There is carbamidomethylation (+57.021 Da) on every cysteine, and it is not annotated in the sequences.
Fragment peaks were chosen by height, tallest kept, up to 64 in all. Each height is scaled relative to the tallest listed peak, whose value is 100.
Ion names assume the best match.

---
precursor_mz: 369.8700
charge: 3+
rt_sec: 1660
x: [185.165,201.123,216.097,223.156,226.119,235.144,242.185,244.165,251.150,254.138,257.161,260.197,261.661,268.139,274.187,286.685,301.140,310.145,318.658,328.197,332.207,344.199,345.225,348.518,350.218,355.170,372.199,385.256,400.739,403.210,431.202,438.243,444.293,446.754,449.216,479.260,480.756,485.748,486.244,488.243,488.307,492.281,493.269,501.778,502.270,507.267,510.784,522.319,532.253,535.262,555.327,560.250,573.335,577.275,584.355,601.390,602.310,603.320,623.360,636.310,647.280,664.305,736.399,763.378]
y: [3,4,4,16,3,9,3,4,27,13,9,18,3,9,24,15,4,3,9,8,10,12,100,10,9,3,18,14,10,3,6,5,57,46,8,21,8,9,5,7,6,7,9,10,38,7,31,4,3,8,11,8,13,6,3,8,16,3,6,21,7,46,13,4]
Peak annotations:
* 216.10 = b2
* 257.16 = y2-NH3
* 274.19 = y2
* 328.20 = y3-NH3
* 345.23 = y3
* 355.17 = b3-NH3
* 372.20 = b3
* 431.20 = RYE-H2O internal
* 438.24 = y7-NH3^2+
* 444.29 = y4
* 446.75 = y7^2+
* 449.22 = RYE internal
* 501.78 = y8-H2O^2+
* 502.27 = y8-NH3^2+
* 507.27 = a4
* 510.78 = y8^2+
* 535.26 = b4
* 555.33 = y5-H2O
* 573.34 = y5
* 577.28 = QRYE internal
* 636.31 = a5
* 647.28 = b5-NH3
* 664.31 = b5
* 736.40 = y6
* 763.38 = b6
Likeliest peptide: SQRYEVAVR
Certainty: secure, 99%
Mods: none; Calculated monoisotopic mass: 1106.5833 Da; Mass error: +4.4 ppm; Matched intensity: 60%; Backbone bonds with an ion: 7 of 8; From protein: Peroxisomal acyl-coenzyme A oxidase 1 (ACOX1, Q15067); Residues: 57-65; Organism: Homo sapiens; Order not shown by the fragments: V8-R9

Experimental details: Sampled organism(s): Homo sapiens. Sample details: run type: fraction series; material: cell lysate tryptic digest; method: 2D SCX-RP UHPLC-MS/MS, short gradients; fraction: SCX 50 mM salt step. Proteins were proteolysed with trypsin. Fragmentation: HCD.